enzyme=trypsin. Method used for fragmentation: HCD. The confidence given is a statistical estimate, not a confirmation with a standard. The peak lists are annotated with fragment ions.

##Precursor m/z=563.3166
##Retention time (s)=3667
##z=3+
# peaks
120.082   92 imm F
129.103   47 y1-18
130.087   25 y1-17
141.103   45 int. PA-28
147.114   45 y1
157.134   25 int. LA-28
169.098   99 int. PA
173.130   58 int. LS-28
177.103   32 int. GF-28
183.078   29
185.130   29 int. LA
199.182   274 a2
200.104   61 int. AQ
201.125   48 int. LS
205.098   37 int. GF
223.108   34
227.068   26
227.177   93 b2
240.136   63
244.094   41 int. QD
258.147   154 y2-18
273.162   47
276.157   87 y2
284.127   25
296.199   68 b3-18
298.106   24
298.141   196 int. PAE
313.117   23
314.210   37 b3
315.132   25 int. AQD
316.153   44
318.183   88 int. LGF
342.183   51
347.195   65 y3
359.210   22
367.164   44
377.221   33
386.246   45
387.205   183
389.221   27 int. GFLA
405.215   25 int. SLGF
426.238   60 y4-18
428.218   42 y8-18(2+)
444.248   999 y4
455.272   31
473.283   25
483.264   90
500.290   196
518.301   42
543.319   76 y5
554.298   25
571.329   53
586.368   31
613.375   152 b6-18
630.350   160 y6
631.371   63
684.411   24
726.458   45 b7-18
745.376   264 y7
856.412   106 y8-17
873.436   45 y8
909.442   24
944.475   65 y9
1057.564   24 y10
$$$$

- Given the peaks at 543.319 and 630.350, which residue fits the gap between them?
  The step is 87.031; serine (S) has residue mass 87.032 and matches it.

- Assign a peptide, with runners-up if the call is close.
  - LLSLGFLAQDSVPAEK (0.99)